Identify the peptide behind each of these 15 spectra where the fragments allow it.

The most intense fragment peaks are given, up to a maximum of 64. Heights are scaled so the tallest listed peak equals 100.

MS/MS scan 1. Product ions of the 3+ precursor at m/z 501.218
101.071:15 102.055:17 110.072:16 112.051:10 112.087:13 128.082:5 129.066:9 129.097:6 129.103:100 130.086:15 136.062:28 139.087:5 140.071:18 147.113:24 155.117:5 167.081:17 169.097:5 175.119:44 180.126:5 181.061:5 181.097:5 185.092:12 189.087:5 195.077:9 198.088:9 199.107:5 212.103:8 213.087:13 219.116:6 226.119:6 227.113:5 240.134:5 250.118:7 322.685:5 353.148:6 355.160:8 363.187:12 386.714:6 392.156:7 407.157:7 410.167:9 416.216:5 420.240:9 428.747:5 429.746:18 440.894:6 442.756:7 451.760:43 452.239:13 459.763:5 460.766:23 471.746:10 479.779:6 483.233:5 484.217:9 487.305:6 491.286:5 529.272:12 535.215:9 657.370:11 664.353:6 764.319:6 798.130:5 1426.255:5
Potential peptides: unassigned

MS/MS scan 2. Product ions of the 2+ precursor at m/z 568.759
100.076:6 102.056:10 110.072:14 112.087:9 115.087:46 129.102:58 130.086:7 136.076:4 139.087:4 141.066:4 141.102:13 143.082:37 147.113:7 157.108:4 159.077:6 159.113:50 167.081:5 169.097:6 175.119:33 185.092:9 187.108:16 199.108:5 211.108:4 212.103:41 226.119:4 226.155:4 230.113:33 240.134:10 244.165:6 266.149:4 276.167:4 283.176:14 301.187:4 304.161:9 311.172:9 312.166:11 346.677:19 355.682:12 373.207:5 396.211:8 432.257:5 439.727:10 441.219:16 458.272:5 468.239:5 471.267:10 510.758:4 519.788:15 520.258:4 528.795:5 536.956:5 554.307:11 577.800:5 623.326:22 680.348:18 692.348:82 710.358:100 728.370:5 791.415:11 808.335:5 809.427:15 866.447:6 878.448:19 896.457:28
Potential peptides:
* AASVSS[Phospho]LHER [98%]
Chemical formula: C43H74N15O19P
Peak labels: 710.36 (y6-H3PO4); 159.11 (int. SV-CO); 115.09 (a2); 212.10 (b3-H2O); 143.08 (b2); 175.12 (y1); 230.11 (b3); 896.46 (y8-H3PO4); 623.33 (y5-H3PO4); 441.22 (y3); 187.11 (int. SV); 809.43 (y7-H3PO4); 110.07 (Imm-H); 355.68 (y6-H3PO4 2+); 312.17 (y5-H3PO4 2+); 554.31 (y4); 102.06 (Imm-E); 304.16 (y2); 311.17 (b4-H2O); 112.09 (Imm-R-NH3); 159.08 (int. AS); 169.10 (int. SV-H2O); 808.34 (y6); 141.07 (int. AS-H2O); 157.11 (y1-H2O)

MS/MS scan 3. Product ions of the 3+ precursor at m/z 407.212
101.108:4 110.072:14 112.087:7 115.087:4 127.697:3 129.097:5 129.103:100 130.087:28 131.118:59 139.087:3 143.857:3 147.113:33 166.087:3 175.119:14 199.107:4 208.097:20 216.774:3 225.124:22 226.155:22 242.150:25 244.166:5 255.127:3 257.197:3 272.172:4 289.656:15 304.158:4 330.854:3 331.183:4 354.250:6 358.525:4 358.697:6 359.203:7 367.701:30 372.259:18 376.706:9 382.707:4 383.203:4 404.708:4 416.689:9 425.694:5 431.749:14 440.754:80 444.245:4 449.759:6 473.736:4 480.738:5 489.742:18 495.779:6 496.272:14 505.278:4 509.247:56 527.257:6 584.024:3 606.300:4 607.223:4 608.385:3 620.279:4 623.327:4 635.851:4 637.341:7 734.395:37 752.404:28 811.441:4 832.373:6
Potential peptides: no confident match

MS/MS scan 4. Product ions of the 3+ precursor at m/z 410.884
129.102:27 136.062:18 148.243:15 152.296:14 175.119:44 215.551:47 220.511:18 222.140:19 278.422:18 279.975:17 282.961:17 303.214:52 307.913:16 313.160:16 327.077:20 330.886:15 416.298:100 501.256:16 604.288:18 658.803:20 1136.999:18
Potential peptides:
* SRS[Phospho]FSGLIKR [45%]
* S[Phospho]RSFSGLIKR [25%]
* SRSFS[Phospho]GLIKR [25%]
Peak labels, taking the likeliest candidate: 416.30 (y3); 303.21 (y2); 175.12 (y1); 604.29 (b6-H3PO4); 313.16 (b3-H3PO4)

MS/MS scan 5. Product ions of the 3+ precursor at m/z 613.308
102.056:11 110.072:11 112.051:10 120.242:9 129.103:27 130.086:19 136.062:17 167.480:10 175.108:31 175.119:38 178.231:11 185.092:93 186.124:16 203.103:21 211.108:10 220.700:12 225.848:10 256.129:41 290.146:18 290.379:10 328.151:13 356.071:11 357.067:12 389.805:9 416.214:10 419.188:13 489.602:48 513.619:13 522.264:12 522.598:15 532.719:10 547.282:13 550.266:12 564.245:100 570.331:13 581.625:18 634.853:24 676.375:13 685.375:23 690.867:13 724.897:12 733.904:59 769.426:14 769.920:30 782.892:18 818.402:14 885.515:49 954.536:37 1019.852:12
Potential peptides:
* TTAPTEGKS[Phospho]PLKKEDR [99%]
Chemical formula: C74H129N22O30P
Peak labels: 185.09 (b2-H2O); 733.90 (y13-H3PO4 2+); 885.52 (y7); 256.13 (b3-H2O); 175.12 (y1); 954.54 (y8-H3PO4); 175.11 (a2); 634.85 (y11-H3PO4 2+); 685.38 (y12-H3PO4 2+); 203.10 (b2); 782.89 (y13 2+); 290.15 (y2); 186.12 (int. GK); 522.60 (y13 3+ 13C); 818.40 (y14 2+); 769.43 (y14-H3PO4 2+); 419.19 (y3); 328.15 (int. PTE); 570.33 (y10-H3PO4 2+); 547.28 (y4); 522.26 (y13 3+); 102.06 (Imm-E); 416.21 (int. TEGK)

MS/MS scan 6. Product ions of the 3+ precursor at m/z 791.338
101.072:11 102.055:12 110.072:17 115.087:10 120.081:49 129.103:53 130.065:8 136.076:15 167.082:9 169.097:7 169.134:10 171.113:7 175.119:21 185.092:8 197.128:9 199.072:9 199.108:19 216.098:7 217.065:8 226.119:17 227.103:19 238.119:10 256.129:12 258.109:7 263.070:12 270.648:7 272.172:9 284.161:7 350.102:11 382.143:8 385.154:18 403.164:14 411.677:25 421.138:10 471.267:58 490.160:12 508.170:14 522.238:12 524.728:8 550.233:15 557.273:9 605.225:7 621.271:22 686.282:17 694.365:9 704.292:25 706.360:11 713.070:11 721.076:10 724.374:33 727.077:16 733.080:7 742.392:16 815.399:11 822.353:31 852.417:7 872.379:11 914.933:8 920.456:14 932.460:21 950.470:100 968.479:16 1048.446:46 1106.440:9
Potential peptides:
* SAM[Oxidation]DSPVPASM[Oxidation]FAPEPSS[Phospho]PGAAR [90%]
* SAM[Oxidation]DSPVPASM[Oxidation]FAPEPS[Phospho]SPGAAR [5%]
Chemical formula: C96H151N26O38PS2
Peak labels, taking the likeliest candidate: 950.47 (y10-H3PO4); 471.27 (y5); 120.08 (Imm-F); 1048.45 (y10); 724.37 (y8-H3PO4); 822.35 (y8); 704.29 (b7); 411.68 (y8 2+); 621.27 (int. PASM[Oxidation]FA); 175.12 (y1); 227.10 (int. PE); 199.11 (int. PE-CO); 226.12 (int. PGA); 686.28 (b7-H2O); 550.23 (int. PASM[Oxidation]F); 508.17 (b5); 403.16 (y8-NH3 2+); 263.07 (int. M[Oxidation]D); 256.13 (int. PAS); 490.16 (b5-H2O); 102.06 (Imm-E); 350.10 (int. M[Oxidation]DS); 872.38 (b9); 238.12 (int. PAS-H2O); 169.13 (int. PV-CO); 421.14 (b4); 167.08 (int. SP-H2O); 197.13 (int. PV); 1106.44 (b11); 524.73 (y10 2+); 185.09 (int. SP); 382.14 (int. SM[Oxidation]F); 270.65 (y6-H3PO4 2+); 605.23 (b6); 169.10 (int. PA); 284.16 (int. SPV)

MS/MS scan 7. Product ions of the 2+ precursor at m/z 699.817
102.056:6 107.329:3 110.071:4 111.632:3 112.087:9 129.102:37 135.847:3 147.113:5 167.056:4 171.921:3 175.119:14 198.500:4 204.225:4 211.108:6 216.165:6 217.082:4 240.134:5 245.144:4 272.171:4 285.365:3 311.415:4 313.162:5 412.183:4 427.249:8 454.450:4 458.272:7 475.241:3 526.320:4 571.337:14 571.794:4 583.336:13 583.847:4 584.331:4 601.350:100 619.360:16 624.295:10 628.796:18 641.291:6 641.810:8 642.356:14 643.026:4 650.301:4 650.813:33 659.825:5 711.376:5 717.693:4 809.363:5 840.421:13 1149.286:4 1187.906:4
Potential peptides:
* ASSSKES[Phospho]PSPSVR [98%]
Chemical formula: C53H92N17O25P
Peak labels: 650.81 (parent-H3PO4 2+); 642.36 (y6); 175.12 (y1); 840.42 (y8-H3PO4); 112.09 (Imm-R-NH3); 458.27 (y4); 102.06 (Imm-E); 313.16 (y6-NH3 2+); 809.36 (y7); 711.38 (y7-H3PO4); 571.79 (y11-H3PO4 2+)

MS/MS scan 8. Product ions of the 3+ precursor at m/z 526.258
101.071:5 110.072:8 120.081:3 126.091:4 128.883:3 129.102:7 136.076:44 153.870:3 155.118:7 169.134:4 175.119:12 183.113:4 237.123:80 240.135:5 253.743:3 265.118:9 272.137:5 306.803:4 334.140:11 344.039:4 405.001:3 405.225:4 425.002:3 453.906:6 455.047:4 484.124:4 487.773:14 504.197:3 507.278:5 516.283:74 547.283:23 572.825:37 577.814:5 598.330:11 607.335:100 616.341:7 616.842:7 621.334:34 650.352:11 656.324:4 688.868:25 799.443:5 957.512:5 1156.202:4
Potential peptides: unknown

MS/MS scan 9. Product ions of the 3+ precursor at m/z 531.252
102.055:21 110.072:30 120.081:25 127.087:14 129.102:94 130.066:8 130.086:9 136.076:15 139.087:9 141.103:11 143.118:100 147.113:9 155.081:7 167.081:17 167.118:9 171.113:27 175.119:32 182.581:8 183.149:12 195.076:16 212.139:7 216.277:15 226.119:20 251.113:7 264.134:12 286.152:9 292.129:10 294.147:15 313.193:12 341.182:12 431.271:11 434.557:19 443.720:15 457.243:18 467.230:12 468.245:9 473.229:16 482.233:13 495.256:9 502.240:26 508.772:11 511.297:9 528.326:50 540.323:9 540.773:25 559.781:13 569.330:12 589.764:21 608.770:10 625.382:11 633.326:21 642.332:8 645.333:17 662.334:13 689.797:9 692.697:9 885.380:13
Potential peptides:
* AVDKPPSPS[Phospho]PIEM[Oxidation]K [50%]
* AVDKPPS[Phospho]PSPIEM[Oxidation]K [45%]
Peak labels, taking the likeliest candidate: 143.12 (a2); 129.10 (y1-H2O); 171.11 (b2); 540.77 (y10-H3PO4 2+); 102.06 (Imm-E); 633.33 (y5); 589.76 (y10 2+); 294.15 (y2); 443.72 (y8-H3PO4 2+); 662.33 (y12-H3PO4 2+); 341.18 (int. DKP); 569.33 (y5-CH4SO); 147.11 (y1); 130.09 (y1-NH3); 511.30 (b5)

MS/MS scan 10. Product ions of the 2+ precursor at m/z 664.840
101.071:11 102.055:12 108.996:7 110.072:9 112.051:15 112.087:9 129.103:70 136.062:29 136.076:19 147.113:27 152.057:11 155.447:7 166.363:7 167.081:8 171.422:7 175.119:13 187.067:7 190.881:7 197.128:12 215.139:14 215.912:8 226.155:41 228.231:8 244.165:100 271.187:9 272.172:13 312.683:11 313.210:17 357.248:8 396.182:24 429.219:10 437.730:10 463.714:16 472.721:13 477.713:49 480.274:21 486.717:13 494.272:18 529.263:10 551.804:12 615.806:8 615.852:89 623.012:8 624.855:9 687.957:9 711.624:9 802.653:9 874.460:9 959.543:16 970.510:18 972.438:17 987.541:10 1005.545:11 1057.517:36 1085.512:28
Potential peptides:
* RRES[Phospho]LSYIPK [80%]
* RRESLS[Phospho]YIPK [20%]
Peak labels, taking the likeliest candidate: 244.17 (y2); 615.85 (parent-H3PO4 2+); 129.10 (y1-H2O); 477.71 (b7-H2O 2+); 226.16 (y2-H2O); 1057.52 (a8); 1085.51 (b8); 147.11 (y1); 396.18 (b6-H2O 2+); 136.08 (Imm-Y); 494.27 (b8-H3PO4 2+); 972.44 (b7); 313.21 (b2); 486.72 (b7 2+); 102.06 (Imm-E); 312.68 (b5-H3PO4 2+); 437.73 (b7-H3PO4 2+); 987.54 (b8-H3PO4); 874.46 (b7-H3PO4); 112.09 (Imm-R-NH3); 357.25 (y3)

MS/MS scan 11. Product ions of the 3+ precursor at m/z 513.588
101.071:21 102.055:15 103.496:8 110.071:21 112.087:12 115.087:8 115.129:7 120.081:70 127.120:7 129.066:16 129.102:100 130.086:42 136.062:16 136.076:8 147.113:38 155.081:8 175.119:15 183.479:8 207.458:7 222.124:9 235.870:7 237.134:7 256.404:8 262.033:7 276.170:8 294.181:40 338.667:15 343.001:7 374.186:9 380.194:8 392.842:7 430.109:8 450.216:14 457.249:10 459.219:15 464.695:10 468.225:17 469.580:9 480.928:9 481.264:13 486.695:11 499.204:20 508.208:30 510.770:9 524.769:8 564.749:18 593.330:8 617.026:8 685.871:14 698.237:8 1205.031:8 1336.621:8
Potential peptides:
* AGQHRGS[Phospho]ATSLVFK [90%]
* AGQHRGSATS[Phospho]LVFK [5%]
Chemical formula: C63H104N21O22P
Peak labels, taking the likeliest candidate: 129.10 (y1-H2O); 120.08 (Imm-F); 130.09 (y1-NH3); 294.18 (y2); 147.11 (y1); 508.21 (b10-H2O 2+); 110.07 (Imm-H); 101.07 (a2); 564.75 (b11-H2O 2+); 468.23 (b10-H3PO4 2+); 129.07 (b2); 338.67 (b7-H3PO4 2+); 481.26 (parent-H3PO4 3+ 13C); 112.09 (Imm-R-NH3); 464.70 (b9-H2O 2+); 374.19 (b8-H3PO4 2+); 480.93 (parent-H3PO4 3+); 276.17 (y2-H2O); 524.77 (b11-H3PO4 2+)

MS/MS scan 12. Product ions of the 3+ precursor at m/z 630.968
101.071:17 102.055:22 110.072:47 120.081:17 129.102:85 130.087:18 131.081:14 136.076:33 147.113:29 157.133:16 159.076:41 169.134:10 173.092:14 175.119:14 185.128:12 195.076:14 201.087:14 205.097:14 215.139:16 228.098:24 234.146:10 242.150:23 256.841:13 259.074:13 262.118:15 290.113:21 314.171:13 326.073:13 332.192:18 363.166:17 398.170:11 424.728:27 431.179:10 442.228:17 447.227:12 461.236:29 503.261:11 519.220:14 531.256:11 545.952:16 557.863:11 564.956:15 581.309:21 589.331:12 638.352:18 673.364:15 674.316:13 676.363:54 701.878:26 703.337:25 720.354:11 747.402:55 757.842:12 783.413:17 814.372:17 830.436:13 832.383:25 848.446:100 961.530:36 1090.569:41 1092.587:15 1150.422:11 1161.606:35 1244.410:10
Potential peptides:
* TGS[Phospho]YGALAEITASKEGQK [90%]
* T[Phospho]GSYGALAEITASKEGQK [5%]
Chemical formula: C77H128N21O32P
Peak labels, taking the likeliest candidate: 848.45 (y8); 129.10 (y1-H2O); 747.40 (y7); 676.36 (y6); 159.08 (b2); 1090.57 (y10); 961.53 (y9); 1161.61 (y11); 136.08 (Imm-Y); 147.11 (y1); 461.24 (y4); 424.73 (y8 2+); 701.88 (y14 2+); 832.38 (b9-H3PO4); 703.34 (b8-H3PO4); 228.10 (b3-H3PO4); 242.15 (int. GAL); 102.06 (Imm-E); 581.31 (y11 2+); 332.19 (y3); 130.09 (y1-NH3); 783.41 (y15 2+); 101.07 (Imm-Q); 157.13 (int. AL-CO); 215.14 (int. IT); 673.36 (y13 2+); 519.22 (b6-H3PO4); 173.09 (int. TA); 131.08 (a2); 201.09 (int. AE); 314.17 (int. LAE); 326.07 (b3); 830.44 (y8-H2O); 589.33 (y5); 185.13 (int. AL)

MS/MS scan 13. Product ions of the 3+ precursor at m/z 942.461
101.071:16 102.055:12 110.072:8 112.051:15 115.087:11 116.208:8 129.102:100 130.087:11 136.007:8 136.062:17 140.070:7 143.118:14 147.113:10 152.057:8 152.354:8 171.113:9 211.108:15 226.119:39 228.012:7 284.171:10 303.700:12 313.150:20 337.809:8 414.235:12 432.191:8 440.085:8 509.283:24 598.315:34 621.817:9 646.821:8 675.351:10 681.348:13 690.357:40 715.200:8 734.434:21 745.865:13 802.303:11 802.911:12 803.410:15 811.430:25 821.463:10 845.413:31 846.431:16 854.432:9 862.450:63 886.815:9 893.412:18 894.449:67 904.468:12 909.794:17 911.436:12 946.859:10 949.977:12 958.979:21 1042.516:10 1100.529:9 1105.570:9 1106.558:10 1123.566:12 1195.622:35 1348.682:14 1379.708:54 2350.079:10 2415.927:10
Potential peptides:
* AVKDT[Phospho]LSNPQSPQPSPYNSPKPQHK [50%]
* AVKDTLS[Phospho]NPQSPQPSPYNSPKPQHK [45%]
Peak labels, taking the likeliest candidate: 129.10 (y1-H2O); 1379.71 (y12); 690.36 (y12 2+); 1195.62 (y10); 598.32 (y10 2+); 811.43 (b8-H3PO4); 509.28 (y4); 958.98 (y17 2+); 734.43 (y6); 313.15 (int. PQS); 909.79 (parent-H3PO4 3+); 846.43 (y15 2+); 101.07 (Imm-Q); 803.41 (y14 2+ 13C); 1348.68 (b13-H3PO4); 143.12 (a2); 681.35 (y12-H2O 2+); 414.24 (b4); 1123.57 (b11-H3PO4); 802.91 (y14 2+); 949.98 (y17-H2O 2+); 130.09 (y1-NH3); 147.11 (y1); 821.46 (y7); 284.17 (y2); 171.11 (b2); 110.07 (Imm-H)

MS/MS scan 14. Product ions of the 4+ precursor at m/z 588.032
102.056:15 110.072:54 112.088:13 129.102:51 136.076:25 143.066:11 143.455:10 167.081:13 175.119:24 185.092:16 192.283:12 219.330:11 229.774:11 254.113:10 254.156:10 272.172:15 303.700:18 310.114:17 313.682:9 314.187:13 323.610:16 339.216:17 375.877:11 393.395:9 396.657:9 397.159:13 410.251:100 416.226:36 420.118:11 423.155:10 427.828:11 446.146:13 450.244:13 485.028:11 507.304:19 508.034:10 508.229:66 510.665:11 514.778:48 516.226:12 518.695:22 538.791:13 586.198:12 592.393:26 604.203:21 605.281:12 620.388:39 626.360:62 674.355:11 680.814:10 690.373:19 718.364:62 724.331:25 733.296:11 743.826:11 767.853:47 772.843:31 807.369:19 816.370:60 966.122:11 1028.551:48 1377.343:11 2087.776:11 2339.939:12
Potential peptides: no peptide assigned

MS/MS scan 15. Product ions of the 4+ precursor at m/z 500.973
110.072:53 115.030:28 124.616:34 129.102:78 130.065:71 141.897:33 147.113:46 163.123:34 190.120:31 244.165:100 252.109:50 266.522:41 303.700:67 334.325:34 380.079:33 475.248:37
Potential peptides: unknown

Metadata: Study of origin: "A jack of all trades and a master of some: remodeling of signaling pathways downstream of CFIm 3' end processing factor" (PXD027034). Species: Homo sapiens. Data were collected on Q Exactive HF.